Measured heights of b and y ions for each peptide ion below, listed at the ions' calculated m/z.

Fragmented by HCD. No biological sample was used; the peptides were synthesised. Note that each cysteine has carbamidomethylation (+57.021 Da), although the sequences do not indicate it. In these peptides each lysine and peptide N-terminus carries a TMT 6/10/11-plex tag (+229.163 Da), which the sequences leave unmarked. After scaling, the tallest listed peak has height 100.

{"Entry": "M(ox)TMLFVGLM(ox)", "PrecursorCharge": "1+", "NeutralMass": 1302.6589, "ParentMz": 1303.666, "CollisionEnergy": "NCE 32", "data": [[869.446, 100, "b5"], [722.378, 77, "b4"], [968.515, 59, "b6"], [609.294, 46, "b3"], [1025.536, 39, "b7"], [1138.620, 21, "b8"], [377.206, 16, "b1"], [478.253, 16, "b2"], [166.053, 8, "y1"], [279.137, 4, "y2"], [336.159, 4, "y3"], [435.227, 4, "y4"], [582.296, 3, "y5"], [695.380, 2, "y6"]]}

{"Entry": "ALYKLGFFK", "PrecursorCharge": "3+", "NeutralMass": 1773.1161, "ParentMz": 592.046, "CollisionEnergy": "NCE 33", "data": [[524.352, 100, "b5++"], [727.434, 78, "y4"], [467.810, 76, "b4++"], [737.465, 73, "y8++"], [680.923, 62, "y7++"], [626.397, 59, "b7++"], [552.863, 52, "b6++"], [523.344, 50, "y2"], [301.207, 49, "b1"], [376.276, 46, "y1"], [414.291, 39, "b2"], [599.392, 39, "y6++"], [670.413, 29, "y3"], [840.518, 27, "y5"], [699.931, 25, "b8++"], [577.355, 24, "b3"]]}

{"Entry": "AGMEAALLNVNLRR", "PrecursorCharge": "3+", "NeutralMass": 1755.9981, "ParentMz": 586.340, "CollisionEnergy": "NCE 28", "data": [[175.119, 100, "y1"], [570.354, 78, "y10++"], [791.950, 72, "b13++"], [760.386, 70, "b6"], [618.312, 41, "b4"], [873.470, 34, "b7"], [689.349, 26, "b5"], [558.347, 19, "y4"], [728.906, 19, "y13++"], [442.775, 16, "y7++"], [771.458, 14, "y6"], [386.233, 13, "y6++"], [301.207, 12, "b1"], [329.211, 9, "y5++"], [499.317, 9, "y8++"], [657.415, 9, "y5"], [884.542, 6, "y7"], [331.220, 5, "y2"], [444.304, 5, "y3"], [986.554, 5, "b8"], [222.656, 4, "y3++"], [279.677, 4, "y4++"], [534.835, 4, "y9++"]]}

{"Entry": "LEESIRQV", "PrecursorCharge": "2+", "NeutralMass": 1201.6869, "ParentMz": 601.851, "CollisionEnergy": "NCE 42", "data": [[602.362, 100, "y5"], [688.371, 71, "b4"], [601.339, 42, "b3"], [472.297, 27, "b2"], [343.254, 24, "b1"], [479.282, 23, "b6++"], [801.456, 20, "b5"], [860.447, 16, "y7"], [731.405, 14, "y6"], [543.311, 7, "b7++"], [515.330, 6, "y4"], [118.086, 4, "y1"], [246.145, 4, "y2"], [402.246, 4, "y3"]]}

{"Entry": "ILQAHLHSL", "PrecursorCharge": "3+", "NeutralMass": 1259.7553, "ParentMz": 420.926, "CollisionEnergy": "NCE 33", "data": [[110.071, 100, "imm. H"], [343.254, 60, "b1"], [456.338, 60, "b2"], [396.750, 55, "b5++"], [655.434, 45, "b4"], [584.397, 38, "b3"], [219.134, 27, "y2"], [792.493, 25, "b5"], [356.193, 22, "y3"], [132.102, 19, "y1"], [905.577, 18, "b6"], [453.292, 16, "b6++"], [521.822, 15, "b7++"], [565.338, 10, "b8++"], [303.672, 7, "y5++"], [469.277, 7, "y4"], [606.336, 7, "y5"], [677.373, 6, "y6"], [339.190, 3, "y6++"], [918.516, 1, "y8"]]}

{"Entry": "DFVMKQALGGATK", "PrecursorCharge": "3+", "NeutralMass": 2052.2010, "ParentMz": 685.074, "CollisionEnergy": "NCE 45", "data": [[345.197, 100, "b1"], [492.266, 50, "b2"], [376.276, 43, "y1"], [591.334, 42, "b3"], [662.403, 26, "y5"], [604.349, 21, "b6++"], [477.323, 16, "y2"], [722.374, 16, "b4"], [540.320, 15, "b5++"], [605.382, 11, "y4"], [775.488, 11, "y6"], [639.868, 10, "b7++"], [846.525, 7, "y7"], [548.361, 6, "y3"], [696.410, 4, "b8++"], [753.431, 3, "b10++"], [974.583, 3, "y8"], [666.424, 2, "y9++"], [731.944, 2, "y10++"], [855.013, 2, "y12++"], [1207.691, 2, "b6"], [724.920, 1, "b9++"]]}

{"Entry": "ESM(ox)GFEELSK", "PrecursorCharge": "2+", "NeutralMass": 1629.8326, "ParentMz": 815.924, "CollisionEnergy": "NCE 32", "data": [[359.213, 100, "b1"], [463.308, 89, "y2"], [576.392, 73, "y3"], [1038.567, 71, "y7"], [376.276, 63, "y1"], [705.434, 57, "y4"], [446.245, 47, "b2"], [834.477, 40, "y5"], [1055.455, 27, "b7"], [1272.634, 24, "y9"], [593.280, 22, "b3"], [981.545, 21, "y6"], [926.413, 20, "b6"], [1168.539, 20, "b8"], [1255.571, 16, "b9"], [797.370, 14, "b5"], [650.302, 10, "b4"], [1185.602, 5, "y8"]]}